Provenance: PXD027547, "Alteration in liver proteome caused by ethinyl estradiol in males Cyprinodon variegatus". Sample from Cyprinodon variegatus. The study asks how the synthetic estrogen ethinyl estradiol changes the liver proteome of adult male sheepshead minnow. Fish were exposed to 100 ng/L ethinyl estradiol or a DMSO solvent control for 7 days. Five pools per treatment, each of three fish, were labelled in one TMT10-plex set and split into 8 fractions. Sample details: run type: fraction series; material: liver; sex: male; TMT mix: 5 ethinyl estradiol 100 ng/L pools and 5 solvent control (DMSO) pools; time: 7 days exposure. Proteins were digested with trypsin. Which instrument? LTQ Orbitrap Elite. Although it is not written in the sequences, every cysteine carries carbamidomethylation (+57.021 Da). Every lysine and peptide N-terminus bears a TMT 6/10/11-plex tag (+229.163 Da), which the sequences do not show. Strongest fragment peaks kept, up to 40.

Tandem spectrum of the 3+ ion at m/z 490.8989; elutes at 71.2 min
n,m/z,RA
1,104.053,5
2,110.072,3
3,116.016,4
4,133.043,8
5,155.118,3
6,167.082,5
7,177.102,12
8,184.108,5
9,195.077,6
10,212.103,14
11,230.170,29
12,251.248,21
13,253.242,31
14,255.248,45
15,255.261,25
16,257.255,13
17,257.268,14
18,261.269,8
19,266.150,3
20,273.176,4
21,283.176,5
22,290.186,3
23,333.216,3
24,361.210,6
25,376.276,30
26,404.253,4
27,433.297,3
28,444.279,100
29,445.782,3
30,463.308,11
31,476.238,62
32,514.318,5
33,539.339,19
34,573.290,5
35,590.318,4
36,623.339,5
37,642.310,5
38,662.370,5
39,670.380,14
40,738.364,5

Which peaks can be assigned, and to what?
376.276 y1; 463.308 y2; 623.339 y3; 738.364 y4; 361.210 b1; 476.238 b2; 573.290 b3; 333.216 a1; 104.053 imm(M); 133.043 imm(C(cam)); 230.170 whole tag

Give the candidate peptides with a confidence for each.
MDPCDCSK (0.99)

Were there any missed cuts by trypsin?
Zero.